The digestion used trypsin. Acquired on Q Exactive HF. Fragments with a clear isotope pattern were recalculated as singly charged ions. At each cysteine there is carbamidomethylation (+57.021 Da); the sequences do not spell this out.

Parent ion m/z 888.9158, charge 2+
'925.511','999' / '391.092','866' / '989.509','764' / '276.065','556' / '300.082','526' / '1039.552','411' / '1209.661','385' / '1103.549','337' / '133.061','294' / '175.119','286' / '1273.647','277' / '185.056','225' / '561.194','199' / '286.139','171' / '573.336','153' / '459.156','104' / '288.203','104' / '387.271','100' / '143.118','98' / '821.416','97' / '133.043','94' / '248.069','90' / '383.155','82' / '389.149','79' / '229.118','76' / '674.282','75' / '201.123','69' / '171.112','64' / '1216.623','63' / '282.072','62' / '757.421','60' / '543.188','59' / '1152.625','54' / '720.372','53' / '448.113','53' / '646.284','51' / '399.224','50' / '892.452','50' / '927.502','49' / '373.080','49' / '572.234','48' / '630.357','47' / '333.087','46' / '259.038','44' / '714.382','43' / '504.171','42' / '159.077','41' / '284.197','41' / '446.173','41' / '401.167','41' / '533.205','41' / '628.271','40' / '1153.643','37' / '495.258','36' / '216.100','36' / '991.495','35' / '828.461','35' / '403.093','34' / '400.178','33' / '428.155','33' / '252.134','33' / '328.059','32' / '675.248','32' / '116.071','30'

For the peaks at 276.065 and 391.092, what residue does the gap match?
Spacing 115.027 -> aspartate (D), residue mass 115.027.

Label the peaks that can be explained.
133.043 = Imm-C(cam), 143.118 = internal LG-CO, 171.112 = internal LG, 175.119 = y1, 201.123 = internal DL-CO, 229.118 = internal DL, 248.069 = a2, 276.065 = b2, 284.197 = internal LGL, 286.139 = internal DLG, 288.203 = y2, 373.080 = b3-H2O, 387.271 = y3, 389.149 = internal CDL, 391.092 = b3, 399.224 = internal DLGL, 446.173 = internal CDLG, 495.258 = y9^2, 504.171 = b4, 533.205 = a5, 543.188 = b5-H2O, 561.194 = b5, 573.336 = y5, 646.284 = a6, 674.282 = b6, 720.372 = y6, 757.421 = y7-CH4SO, 821.416 = y7, 828.461 = y8-CH4SO, 892.452 = y8, 925.511 = y9-CH4SO, 989.509 = y9, 1039.552 = y10-CH4SO, 1103.549 = y10, 1209.661 = y12-CH4SO, 1216.623 = y11, 1273.647 = y12

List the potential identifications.
DCDLGLNPATM(+15.99)GEVIR
Estimated confidence: near certain

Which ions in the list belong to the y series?
y1, y2, y3, y5, y6, y7, y8, y9, y10, y11 and y12.